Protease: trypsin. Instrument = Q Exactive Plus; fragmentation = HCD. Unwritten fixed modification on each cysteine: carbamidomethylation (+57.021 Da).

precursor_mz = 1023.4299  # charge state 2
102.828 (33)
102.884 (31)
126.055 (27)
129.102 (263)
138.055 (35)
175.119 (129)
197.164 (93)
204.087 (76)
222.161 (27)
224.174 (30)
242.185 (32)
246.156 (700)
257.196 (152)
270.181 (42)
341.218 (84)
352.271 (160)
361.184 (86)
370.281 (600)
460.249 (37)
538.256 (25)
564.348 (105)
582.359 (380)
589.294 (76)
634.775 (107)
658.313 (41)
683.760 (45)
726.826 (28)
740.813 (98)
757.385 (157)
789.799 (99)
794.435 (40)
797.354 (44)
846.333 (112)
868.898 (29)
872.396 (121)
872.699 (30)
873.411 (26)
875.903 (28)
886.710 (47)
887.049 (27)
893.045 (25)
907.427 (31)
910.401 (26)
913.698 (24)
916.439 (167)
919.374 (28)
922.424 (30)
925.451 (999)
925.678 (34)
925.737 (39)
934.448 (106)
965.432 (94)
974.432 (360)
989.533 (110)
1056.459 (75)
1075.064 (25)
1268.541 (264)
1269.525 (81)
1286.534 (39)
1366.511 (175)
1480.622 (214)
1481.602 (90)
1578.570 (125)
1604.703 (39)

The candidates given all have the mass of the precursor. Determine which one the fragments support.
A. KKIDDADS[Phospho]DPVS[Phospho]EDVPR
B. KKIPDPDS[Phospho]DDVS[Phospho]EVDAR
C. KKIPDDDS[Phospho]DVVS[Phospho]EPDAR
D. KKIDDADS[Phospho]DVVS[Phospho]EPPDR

B
Matching b and y ions: 3 for A, 9 for B, 6 for C and 3 for D.

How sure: 0.99
Annotated peaks: 246.156 [y2+] | 370.281 [b3+] | 582.359 [b5+] | 974.432 [precursor-H3PO4++] | 1366.511 [y12-H3PO4+] | 352.271 [b3-H2O+] | 757.385 [y7-H3PO4+] | 257.196 [b2+] | 175.119 [y1+] | 564.348 [b5-H2O+] | 789.799 [y14-H3PO4++] | 361.184 [y3+] | 589.294 [y5+] | 683.760 [y12-H3PO4++] | 658.313 [y6-H3PO4+] | 794.435 [b7+] | 460.249 [y4+] | 242.185 [int(KI)]